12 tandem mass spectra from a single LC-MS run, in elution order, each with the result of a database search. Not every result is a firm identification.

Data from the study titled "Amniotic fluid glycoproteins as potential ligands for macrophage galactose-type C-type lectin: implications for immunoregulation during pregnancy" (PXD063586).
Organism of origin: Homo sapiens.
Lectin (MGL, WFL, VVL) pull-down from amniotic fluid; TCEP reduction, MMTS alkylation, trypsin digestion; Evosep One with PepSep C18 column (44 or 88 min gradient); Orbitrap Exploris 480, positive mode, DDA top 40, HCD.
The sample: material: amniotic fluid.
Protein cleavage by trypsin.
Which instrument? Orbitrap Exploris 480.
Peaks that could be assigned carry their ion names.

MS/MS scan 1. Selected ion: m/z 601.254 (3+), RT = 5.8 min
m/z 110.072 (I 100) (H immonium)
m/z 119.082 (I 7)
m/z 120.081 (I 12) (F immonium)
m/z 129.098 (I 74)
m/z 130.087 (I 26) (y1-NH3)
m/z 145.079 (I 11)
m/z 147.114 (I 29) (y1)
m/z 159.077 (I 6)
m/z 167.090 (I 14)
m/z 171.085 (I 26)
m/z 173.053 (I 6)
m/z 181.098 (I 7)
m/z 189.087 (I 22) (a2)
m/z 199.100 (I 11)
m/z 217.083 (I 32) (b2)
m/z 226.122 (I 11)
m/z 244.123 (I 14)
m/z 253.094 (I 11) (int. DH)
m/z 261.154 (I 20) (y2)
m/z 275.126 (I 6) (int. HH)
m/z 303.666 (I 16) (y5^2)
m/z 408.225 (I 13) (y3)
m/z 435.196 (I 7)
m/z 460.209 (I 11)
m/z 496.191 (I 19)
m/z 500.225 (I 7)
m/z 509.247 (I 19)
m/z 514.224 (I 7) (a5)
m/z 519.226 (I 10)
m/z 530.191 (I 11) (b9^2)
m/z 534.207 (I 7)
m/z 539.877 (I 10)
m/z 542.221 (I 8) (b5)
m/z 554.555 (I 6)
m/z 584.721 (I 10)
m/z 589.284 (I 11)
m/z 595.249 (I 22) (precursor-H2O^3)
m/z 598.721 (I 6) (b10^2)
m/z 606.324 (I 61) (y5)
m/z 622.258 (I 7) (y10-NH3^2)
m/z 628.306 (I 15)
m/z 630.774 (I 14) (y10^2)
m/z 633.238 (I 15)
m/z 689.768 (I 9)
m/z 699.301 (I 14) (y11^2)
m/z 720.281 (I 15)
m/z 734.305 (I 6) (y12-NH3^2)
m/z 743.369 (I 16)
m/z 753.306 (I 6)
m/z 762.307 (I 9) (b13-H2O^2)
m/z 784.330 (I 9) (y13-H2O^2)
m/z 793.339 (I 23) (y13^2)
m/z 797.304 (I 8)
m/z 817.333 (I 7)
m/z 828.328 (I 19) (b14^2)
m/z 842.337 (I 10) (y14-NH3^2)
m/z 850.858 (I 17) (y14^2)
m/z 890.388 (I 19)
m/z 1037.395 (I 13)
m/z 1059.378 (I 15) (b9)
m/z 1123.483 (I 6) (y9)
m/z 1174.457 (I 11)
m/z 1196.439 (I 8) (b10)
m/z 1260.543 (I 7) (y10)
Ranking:
1) TDTSHHDQDHPTFNK, carrying a sodium ion in place of a proton (+21.982 Da) at an undetermined site (prob. 90%)
Precursor neutral mass: 1800.740 Da

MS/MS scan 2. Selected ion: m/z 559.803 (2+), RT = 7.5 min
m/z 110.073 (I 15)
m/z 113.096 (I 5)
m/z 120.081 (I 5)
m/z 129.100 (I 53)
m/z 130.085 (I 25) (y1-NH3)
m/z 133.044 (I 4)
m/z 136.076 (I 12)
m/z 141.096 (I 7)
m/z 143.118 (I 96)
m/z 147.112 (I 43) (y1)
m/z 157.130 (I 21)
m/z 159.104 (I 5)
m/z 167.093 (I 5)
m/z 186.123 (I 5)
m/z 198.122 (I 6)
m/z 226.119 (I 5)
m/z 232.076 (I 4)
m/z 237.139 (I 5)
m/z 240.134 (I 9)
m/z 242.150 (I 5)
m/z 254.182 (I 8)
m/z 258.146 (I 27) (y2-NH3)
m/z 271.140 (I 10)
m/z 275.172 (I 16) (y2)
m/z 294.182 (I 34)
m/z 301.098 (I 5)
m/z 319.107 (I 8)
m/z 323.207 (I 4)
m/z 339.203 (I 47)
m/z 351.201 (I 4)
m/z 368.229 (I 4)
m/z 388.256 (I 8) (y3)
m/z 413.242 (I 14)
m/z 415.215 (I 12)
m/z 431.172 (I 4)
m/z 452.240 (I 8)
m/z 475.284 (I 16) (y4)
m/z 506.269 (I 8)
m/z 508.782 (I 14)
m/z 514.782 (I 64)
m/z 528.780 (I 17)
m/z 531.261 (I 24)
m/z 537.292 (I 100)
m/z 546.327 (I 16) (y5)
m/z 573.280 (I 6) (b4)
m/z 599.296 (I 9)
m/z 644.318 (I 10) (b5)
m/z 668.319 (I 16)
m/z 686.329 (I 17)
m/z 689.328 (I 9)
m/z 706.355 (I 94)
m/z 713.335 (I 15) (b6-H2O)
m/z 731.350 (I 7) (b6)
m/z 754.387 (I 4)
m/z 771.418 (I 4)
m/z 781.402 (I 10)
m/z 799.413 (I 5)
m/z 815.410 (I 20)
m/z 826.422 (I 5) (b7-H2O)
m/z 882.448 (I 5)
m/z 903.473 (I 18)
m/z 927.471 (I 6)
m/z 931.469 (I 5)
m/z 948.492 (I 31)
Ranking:
1) (+57.02)-MEVRASLQK (prob. 70%)
Precursor neutral mass: 1117.591 Da

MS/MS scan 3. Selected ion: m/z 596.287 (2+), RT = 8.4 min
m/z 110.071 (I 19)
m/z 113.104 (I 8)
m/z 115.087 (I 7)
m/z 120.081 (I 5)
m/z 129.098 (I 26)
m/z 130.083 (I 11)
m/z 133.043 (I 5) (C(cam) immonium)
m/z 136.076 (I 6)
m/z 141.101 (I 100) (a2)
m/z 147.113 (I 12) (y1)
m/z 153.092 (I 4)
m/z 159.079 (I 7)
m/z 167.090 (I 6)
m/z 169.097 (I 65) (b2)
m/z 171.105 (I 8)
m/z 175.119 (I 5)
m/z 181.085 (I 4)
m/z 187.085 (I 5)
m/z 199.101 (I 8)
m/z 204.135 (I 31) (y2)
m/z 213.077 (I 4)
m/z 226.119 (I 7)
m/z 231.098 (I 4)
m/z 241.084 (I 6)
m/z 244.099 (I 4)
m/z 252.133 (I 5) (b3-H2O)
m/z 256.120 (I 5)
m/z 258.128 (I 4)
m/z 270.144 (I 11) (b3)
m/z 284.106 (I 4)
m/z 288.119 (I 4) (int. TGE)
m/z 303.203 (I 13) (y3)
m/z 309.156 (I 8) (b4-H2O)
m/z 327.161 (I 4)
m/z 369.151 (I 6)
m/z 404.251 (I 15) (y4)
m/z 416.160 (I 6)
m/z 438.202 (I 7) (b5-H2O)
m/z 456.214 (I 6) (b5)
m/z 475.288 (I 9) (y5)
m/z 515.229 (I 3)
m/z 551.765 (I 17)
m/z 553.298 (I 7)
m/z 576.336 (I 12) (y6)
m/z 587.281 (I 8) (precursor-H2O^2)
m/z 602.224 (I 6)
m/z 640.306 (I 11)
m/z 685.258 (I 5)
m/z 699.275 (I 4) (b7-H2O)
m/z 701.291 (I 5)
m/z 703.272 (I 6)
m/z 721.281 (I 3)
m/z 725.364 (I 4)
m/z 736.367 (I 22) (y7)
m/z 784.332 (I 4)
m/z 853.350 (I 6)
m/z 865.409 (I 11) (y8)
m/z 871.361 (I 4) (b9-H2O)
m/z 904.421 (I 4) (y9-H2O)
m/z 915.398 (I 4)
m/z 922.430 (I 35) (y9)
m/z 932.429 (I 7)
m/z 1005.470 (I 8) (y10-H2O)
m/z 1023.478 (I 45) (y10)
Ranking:
1) (+26.02)-AATGEC(+57.02)TATVGK (prob. 75%)
Precursor neutral mass: 1190.559 Da

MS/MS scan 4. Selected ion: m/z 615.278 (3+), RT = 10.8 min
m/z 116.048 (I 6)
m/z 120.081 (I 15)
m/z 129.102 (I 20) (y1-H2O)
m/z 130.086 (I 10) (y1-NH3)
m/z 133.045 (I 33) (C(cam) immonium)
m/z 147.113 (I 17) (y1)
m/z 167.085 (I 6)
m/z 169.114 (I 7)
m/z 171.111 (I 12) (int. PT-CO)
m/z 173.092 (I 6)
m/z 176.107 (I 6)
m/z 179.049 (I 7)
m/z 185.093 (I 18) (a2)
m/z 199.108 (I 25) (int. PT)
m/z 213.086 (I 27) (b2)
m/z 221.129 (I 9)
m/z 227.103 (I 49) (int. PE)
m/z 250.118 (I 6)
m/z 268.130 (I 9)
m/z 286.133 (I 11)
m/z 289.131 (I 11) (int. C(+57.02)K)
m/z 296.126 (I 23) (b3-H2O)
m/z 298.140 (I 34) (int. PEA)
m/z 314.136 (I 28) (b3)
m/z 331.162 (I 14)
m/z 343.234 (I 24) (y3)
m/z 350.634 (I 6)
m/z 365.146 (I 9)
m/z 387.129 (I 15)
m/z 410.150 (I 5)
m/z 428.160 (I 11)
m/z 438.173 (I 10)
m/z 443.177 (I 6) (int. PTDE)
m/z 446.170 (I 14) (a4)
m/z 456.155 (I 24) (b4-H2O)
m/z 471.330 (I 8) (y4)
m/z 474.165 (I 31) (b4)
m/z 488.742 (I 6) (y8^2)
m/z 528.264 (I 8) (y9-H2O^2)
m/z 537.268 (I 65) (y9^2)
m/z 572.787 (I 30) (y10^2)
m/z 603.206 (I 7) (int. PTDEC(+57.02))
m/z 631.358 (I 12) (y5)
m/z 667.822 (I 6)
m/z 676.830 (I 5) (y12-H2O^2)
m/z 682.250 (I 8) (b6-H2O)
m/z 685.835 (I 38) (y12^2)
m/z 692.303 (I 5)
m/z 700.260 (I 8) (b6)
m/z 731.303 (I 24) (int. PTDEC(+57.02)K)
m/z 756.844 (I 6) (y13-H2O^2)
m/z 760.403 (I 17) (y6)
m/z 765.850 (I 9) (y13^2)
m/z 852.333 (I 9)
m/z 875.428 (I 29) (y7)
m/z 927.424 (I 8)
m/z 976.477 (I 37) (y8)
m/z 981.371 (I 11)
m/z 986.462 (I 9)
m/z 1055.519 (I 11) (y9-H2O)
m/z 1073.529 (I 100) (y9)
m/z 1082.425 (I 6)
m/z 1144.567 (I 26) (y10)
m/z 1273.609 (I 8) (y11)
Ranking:
1) (+26.02)-EGTC(+57.02)PEAPTDEC(+57.02)KPVK (prob. 90%)
Modified residues: an acetaldehyde adduct on the N-terminus, carbamidomethylation on C4 and carbamidomethylation on C12
Precursor neutral mass: 1842.812 Da

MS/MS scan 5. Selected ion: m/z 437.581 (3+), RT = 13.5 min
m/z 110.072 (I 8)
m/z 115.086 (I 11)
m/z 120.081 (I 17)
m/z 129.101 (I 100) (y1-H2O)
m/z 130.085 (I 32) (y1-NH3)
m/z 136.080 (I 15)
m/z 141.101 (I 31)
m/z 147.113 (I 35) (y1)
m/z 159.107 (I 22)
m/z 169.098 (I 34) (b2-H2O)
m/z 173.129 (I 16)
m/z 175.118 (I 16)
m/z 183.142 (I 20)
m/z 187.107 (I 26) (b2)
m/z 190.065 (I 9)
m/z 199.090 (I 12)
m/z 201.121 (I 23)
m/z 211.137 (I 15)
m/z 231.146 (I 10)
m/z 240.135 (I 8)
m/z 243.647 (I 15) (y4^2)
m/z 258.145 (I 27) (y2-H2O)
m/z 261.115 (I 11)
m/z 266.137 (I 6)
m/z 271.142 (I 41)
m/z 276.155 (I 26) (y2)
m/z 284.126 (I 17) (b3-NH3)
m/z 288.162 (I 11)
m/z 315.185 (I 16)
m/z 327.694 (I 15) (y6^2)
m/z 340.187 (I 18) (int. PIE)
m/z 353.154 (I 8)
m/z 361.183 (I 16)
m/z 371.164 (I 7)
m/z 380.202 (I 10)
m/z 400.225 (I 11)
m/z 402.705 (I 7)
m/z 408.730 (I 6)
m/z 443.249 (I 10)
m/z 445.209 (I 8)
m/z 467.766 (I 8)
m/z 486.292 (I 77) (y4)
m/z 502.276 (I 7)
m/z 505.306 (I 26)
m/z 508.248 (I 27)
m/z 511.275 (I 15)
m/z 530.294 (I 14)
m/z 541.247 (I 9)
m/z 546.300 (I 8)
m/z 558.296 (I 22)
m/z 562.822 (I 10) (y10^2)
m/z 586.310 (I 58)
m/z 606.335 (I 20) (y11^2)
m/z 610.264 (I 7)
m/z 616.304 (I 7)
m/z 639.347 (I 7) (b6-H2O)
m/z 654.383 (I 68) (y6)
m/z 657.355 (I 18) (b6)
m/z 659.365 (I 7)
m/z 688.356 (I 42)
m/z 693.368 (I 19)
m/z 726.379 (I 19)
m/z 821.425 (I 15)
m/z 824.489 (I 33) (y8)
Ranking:
1) VSNK(+58.01)GLPAPIEK (prob. 75%)
Precursor neutral mass: 1309.721 Da

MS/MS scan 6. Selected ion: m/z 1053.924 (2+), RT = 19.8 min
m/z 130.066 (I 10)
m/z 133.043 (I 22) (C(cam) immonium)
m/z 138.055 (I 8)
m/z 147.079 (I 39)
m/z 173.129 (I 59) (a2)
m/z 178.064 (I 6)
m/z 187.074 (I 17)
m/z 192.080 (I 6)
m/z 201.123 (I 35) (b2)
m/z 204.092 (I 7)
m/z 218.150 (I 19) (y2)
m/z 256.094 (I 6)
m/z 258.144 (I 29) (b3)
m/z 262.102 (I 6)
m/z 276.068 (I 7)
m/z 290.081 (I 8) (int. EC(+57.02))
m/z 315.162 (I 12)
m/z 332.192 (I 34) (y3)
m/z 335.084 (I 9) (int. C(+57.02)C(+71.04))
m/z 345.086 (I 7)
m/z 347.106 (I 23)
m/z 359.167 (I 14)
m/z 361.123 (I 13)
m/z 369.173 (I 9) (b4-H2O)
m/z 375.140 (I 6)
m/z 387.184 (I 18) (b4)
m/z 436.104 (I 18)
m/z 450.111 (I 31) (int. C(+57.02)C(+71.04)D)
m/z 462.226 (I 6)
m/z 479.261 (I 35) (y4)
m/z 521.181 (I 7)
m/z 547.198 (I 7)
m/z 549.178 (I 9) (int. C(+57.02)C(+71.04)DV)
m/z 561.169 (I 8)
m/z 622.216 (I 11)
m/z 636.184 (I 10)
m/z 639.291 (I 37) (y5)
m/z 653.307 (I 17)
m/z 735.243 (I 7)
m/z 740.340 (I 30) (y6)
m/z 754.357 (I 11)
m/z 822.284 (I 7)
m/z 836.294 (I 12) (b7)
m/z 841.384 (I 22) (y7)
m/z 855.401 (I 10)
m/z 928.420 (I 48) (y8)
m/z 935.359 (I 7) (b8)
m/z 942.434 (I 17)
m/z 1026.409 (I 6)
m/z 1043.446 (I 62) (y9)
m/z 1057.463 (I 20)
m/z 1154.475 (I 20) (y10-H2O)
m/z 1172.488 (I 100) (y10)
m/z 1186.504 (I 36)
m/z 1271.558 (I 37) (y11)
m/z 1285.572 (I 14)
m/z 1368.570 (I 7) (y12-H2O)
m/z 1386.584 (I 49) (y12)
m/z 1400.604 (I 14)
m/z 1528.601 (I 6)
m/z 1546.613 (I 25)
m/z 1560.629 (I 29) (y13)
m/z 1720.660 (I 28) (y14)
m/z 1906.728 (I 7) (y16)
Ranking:
1) SLGEC(+57.02)C(+71.04)DVEDSTTC(+57.02)FNAK (prob. 90%)
Modified residues: carbamidomethylation on C5, propionamide on C6 and carbamidomethylation on C14
Chemical formula: C83H131N23O35S3
Precursor neutral mass: 2105.833 Da

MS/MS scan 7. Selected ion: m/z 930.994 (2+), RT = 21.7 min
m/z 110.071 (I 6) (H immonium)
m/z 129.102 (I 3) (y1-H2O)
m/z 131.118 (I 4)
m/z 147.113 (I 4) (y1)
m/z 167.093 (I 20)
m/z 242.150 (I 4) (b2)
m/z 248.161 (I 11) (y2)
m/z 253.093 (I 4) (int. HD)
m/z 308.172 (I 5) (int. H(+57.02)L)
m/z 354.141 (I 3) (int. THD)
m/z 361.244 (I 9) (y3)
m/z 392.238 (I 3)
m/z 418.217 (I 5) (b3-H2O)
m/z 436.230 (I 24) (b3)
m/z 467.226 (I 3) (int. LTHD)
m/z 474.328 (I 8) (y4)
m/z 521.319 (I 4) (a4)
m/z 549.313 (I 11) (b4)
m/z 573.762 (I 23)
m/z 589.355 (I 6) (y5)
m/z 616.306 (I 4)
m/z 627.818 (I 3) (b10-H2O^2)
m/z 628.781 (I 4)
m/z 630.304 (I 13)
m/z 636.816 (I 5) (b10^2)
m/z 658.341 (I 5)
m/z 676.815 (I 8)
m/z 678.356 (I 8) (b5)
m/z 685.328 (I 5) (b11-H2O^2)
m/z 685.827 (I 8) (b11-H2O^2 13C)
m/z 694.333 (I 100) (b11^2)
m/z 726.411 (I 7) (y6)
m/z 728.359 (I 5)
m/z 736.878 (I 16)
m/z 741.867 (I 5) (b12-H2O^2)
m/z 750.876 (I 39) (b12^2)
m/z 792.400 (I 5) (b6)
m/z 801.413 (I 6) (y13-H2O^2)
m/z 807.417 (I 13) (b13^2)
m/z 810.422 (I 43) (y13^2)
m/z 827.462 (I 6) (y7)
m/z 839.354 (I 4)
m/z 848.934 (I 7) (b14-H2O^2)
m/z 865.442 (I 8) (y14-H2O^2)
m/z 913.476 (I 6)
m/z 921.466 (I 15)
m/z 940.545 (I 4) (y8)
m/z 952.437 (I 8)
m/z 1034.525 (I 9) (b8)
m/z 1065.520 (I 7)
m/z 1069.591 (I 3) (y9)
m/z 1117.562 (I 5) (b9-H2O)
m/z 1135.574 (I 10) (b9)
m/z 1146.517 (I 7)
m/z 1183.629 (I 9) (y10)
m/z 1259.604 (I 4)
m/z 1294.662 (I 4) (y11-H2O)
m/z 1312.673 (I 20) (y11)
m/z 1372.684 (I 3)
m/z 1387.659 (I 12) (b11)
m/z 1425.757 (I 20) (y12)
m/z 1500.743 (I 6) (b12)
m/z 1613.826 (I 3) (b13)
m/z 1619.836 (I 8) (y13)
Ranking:
1) LQH(+57.02)LENELTHDIITK (prob. 90%)
Modified residues: carbamidomethylation on H3
Chemical formula: C81H133N23O27
Precursor neutral mass: 1859.973 Da

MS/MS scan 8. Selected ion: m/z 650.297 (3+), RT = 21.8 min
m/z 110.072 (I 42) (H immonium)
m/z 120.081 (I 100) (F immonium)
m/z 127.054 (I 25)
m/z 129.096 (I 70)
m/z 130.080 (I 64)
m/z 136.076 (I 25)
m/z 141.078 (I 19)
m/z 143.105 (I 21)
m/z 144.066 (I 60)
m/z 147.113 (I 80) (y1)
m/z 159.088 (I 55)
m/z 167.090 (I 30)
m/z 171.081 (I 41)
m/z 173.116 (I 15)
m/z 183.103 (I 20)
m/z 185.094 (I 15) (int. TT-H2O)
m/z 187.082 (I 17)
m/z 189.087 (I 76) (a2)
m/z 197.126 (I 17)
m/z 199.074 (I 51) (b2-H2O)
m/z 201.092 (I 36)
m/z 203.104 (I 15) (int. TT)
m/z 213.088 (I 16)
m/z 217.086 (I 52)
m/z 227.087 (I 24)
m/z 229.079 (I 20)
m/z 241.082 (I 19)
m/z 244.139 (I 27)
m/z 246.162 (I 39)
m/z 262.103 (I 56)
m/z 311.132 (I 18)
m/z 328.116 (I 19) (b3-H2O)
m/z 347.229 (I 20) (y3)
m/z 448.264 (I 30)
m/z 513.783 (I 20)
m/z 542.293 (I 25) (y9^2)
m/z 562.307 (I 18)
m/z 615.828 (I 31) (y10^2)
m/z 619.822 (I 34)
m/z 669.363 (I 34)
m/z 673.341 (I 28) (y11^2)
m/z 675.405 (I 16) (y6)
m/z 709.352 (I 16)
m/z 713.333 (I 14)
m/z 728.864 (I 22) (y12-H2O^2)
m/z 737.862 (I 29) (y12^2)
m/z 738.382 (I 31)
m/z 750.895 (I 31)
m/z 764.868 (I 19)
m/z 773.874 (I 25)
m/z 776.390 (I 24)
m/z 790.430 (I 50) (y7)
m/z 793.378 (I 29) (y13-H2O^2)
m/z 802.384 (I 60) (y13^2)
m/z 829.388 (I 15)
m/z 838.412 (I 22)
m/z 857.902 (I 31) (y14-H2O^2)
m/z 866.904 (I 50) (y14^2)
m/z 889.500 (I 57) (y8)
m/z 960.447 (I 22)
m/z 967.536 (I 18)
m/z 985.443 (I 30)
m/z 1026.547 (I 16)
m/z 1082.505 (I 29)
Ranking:
1) DTEEEDFH(+57.02)VDQVTTVK (prob. 65%)
2) DTEEED(+57.02)FHVDQVTTVK (prob. 5%)
Localization is not certain.
Precursor neutral mass: 1947.869 Da

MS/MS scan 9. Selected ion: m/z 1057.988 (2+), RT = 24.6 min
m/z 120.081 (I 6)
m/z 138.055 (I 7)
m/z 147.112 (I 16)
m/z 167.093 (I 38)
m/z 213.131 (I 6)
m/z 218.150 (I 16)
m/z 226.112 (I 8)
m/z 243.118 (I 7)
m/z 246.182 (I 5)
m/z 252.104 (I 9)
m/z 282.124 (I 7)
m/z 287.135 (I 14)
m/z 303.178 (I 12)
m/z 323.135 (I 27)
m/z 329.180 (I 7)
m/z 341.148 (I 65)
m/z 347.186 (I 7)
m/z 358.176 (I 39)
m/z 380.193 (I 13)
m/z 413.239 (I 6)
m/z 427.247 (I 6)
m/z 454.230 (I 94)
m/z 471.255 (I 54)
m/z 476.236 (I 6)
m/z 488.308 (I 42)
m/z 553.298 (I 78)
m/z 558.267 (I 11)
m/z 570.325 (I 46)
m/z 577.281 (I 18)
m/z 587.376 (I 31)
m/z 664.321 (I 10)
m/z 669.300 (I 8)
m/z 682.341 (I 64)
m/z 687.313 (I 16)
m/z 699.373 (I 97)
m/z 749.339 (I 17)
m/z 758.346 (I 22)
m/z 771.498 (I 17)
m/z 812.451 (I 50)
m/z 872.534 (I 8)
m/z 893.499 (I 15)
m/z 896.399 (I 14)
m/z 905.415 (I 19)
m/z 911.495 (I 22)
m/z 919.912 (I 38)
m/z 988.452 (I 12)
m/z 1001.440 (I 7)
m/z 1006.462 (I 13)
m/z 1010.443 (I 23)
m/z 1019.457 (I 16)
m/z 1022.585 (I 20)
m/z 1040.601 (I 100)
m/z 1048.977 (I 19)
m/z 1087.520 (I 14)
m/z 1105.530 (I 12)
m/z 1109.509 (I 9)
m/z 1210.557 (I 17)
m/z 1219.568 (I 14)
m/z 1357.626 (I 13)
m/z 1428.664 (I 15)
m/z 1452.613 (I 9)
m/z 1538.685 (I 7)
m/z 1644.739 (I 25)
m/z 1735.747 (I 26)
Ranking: not identified
Precursor neutral mass: 2113.961 Da

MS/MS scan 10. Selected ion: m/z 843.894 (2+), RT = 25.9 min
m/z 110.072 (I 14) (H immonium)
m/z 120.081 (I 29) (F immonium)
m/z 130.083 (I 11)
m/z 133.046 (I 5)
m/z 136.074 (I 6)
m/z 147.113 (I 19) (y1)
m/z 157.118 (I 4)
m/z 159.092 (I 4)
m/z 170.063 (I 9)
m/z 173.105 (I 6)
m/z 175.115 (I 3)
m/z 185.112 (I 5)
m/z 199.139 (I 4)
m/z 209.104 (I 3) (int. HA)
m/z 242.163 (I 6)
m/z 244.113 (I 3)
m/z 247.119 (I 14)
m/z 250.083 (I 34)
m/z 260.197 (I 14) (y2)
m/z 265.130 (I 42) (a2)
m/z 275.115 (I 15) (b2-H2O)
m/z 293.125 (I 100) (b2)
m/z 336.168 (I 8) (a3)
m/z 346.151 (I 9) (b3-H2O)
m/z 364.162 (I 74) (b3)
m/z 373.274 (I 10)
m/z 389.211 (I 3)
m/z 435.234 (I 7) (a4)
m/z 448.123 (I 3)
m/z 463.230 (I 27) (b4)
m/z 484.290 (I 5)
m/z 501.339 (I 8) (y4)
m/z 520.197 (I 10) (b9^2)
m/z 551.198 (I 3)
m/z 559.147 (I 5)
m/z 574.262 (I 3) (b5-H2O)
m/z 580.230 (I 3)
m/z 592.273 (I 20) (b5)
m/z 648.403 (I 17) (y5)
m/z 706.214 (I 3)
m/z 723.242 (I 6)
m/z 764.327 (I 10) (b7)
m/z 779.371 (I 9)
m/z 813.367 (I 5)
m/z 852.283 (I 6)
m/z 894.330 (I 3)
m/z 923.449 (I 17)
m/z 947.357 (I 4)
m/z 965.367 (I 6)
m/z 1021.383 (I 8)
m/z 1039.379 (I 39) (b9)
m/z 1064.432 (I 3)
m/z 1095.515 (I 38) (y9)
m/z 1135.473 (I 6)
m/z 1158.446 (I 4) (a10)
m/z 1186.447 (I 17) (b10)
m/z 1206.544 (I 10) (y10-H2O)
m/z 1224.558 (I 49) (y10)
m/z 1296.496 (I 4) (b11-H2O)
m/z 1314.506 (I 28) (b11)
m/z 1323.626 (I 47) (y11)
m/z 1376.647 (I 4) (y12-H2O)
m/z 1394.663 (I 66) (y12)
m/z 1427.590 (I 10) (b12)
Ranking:
1) (+26.02)-EHAVEGDC(+57.02)DFQLLK (prob. 85%)
Modified residues: an acetaldehyde adduct on the N-terminus and carbamidomethylation on C8
Precursor neutral mass: 1685.773 Da

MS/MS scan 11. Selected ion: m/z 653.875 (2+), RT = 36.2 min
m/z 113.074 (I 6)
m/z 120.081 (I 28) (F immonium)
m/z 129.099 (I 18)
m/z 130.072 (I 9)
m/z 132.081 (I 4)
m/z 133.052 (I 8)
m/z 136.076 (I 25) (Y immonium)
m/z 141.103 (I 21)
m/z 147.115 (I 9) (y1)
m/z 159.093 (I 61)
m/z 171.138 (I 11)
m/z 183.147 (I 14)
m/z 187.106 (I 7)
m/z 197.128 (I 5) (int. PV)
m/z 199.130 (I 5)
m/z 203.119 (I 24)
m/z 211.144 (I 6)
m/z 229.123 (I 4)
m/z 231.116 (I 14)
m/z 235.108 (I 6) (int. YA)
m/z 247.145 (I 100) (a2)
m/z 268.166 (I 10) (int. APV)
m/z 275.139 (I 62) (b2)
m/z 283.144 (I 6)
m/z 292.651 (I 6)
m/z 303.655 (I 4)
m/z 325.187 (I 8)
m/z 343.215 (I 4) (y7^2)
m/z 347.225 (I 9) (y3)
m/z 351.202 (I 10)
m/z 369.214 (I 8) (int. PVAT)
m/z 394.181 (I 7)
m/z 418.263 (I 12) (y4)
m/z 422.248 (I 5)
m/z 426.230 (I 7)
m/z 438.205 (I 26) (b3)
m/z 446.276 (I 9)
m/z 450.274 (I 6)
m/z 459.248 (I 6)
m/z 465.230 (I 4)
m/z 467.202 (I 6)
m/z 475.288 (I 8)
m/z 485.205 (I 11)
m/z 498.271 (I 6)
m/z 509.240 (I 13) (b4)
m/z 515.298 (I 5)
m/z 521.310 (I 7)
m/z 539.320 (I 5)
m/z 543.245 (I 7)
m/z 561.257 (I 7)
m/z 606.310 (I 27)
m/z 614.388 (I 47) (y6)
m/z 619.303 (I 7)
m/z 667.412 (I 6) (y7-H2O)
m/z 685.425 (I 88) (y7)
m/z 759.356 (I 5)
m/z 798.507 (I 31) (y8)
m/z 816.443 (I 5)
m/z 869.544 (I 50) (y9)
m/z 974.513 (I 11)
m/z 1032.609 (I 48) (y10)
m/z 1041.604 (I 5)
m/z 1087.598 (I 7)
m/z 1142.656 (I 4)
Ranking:
1) (+26.02)-TFYALAPVATVK (prob. 80%)
Precursor neutral mass: 1305.735 Da

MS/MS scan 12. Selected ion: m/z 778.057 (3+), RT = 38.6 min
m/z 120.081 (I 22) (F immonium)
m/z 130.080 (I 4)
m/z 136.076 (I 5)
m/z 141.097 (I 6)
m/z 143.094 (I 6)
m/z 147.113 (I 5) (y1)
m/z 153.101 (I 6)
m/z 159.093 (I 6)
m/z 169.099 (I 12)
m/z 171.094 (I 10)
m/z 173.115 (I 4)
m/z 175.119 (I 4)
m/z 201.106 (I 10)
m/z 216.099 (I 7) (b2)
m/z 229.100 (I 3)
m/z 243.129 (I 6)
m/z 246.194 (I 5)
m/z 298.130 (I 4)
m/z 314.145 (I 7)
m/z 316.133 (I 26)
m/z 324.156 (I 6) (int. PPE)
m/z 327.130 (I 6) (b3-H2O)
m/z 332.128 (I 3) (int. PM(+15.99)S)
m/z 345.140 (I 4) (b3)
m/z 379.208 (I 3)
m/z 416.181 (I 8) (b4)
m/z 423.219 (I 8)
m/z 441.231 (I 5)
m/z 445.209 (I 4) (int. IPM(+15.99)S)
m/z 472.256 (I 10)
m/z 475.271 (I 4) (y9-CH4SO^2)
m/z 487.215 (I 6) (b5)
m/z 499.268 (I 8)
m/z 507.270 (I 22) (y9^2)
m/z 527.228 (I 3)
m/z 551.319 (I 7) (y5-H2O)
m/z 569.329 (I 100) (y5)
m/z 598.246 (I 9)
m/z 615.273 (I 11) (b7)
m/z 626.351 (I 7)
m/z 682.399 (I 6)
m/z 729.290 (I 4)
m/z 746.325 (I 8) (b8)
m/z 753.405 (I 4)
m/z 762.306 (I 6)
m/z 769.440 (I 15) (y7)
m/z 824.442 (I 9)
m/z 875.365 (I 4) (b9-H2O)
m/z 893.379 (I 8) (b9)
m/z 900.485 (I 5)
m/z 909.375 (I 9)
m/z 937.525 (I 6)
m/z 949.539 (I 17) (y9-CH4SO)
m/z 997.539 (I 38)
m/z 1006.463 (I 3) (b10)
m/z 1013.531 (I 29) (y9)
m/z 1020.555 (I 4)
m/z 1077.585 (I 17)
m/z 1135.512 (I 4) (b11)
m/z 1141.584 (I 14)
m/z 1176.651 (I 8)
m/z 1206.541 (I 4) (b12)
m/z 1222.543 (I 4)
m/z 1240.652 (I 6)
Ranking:
1) (+57.02)-GTEAAGAMFLEAIPM(+15.99)SIPPEVK (prob. 45%)
2) (+57.02)-GTEAAGAM(+15.99)FLEAIPMSIPPEVK (prob. 20%)
3) (+57.02)-GTEAAGAMFLEAIP(+15.99)MSIPPEVK (prob. 10%)
Localization is not certain.
Precursor neutral mass: 2331.149 Da